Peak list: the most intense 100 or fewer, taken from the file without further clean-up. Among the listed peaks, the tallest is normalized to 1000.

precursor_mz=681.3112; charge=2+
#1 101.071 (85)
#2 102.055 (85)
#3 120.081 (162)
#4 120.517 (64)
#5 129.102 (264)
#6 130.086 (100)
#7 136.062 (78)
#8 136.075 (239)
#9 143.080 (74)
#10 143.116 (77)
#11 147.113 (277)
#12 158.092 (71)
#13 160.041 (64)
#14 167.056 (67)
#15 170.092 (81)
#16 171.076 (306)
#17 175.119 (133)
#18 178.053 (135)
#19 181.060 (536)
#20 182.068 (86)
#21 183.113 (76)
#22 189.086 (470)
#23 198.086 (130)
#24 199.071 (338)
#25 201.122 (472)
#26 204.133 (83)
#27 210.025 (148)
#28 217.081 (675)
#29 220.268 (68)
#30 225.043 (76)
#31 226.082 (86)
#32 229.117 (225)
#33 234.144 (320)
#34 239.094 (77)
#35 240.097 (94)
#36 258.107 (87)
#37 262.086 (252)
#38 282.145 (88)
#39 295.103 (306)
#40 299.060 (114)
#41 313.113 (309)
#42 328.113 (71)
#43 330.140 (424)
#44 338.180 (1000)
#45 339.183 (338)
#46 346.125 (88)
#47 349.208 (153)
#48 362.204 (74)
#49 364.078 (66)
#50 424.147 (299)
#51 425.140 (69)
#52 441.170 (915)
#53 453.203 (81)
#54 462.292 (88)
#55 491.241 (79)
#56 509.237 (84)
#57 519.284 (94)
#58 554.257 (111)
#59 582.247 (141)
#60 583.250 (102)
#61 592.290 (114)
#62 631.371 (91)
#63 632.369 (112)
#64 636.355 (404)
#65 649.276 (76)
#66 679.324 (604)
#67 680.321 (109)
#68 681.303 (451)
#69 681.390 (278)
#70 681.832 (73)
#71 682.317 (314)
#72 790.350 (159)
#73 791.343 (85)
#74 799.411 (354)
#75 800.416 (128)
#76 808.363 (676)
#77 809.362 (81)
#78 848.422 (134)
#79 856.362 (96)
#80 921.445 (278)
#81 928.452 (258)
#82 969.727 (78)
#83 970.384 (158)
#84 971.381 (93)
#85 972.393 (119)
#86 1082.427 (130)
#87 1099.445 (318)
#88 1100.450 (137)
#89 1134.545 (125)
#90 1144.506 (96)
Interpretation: (pyro)-QSNQLESTEQSK (0.99)
Modifications: cyclisation to pyroglutamate on the N-terminus | Calculated mass: 1360.6107 Da | Share of listed intensity explained: 39% | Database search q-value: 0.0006 | Protein match: Myosin-J heavy chain (myoJ, P54697) | Taxon: Dictyostelium discoideum | Precursor neutral mass: 1360.608 Da | Order taken from the database: Q1-S2
Fragment ions: {"101.071": "immonium Q", "102.055": "immonium E", "129.102": "y1-H2O", "130.086": "y1-NH3", "147.113": "y1", "171.076": "a2", "181.060": "b2-H2O", "199.071": "b2", "234.144": "y2", "295.103": "b3-H2O", "313.113": "b3", "330.140": "internal SNQ", "362.204": "y3", "424.147": "b4-NH3", "441.170": "b4", "491.241": "y4", "554.257": "b5", "592.290": "y5", "679.324": "y6", "680.321": "y6 13C", "790.350": "y7-H2O", "791.343": "y7-NH3", "808.363": "y7", "809.362": "y7 13C", "921.445": "y8"}

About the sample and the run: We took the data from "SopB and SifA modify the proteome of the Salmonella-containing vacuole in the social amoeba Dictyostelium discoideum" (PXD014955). Species in the dataset: Dictyostelium discoideum and Salmonella enterica subsp. enterica serovar Typhimurium str. 14028S. The sample: fraction: gel slice 2. For digestion, trypsin was used. Spectra were recorded on Q Exactive using HCD fragmentation.